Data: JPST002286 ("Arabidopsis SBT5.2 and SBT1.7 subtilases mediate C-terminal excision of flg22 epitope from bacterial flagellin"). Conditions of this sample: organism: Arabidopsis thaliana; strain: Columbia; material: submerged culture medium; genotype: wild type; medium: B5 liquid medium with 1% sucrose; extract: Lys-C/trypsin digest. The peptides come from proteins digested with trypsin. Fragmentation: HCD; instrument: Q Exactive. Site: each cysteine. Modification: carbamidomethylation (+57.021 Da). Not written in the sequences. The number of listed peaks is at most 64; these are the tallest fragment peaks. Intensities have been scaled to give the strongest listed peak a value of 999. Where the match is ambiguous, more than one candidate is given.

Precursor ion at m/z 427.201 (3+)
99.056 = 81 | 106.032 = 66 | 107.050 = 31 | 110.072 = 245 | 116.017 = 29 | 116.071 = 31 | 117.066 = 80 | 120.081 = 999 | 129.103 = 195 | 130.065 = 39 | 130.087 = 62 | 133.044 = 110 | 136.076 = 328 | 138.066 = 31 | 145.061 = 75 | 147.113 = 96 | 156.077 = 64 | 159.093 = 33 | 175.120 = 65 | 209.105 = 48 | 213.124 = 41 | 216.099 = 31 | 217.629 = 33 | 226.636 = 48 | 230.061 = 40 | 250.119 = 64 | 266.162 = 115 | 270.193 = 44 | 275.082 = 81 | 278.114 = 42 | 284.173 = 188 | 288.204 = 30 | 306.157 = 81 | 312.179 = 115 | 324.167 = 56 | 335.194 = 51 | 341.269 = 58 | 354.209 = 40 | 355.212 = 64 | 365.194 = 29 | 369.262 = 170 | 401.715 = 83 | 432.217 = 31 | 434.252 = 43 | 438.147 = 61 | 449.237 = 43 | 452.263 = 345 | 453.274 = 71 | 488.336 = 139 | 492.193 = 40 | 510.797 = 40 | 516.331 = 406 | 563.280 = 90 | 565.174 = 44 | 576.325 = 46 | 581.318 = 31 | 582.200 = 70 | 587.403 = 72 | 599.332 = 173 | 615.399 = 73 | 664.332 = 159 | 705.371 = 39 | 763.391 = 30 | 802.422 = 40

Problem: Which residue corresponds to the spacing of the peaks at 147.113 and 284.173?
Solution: The spacing comes out at 137.060. That corresponds to histidine (H), residue mass 137.059.

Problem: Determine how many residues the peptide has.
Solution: 11 amino acid residues.

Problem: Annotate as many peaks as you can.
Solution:
  120.081 imm. F
  452.263 y4+
  136.076 imm. Y
  110.072 imm. H
  129.103 y1-H2O+
  284.173 y2+
  599.332 y5+
  266.162 y2-H2O+
  133.044 imm. C(cam)
  147.113 y1+
  275.082 internal CN
  306.157 internal PAH
  117.066 a2+
  145.061 b2+
  582.200 b5+
  250.119 internal NY-CO
  355.212 y3+
  130.087 y1-NH3+
  438.147 internal CNY
  209.105 internal AH
  226.636 y4++
  565.174 b5-NH3+
  434.252 y4-H2O+
  278.114 internal NY

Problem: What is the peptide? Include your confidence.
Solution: GSCNYVFPAHK, confident, 99%

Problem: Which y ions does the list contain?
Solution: y1, y2, y3, y4 and y5.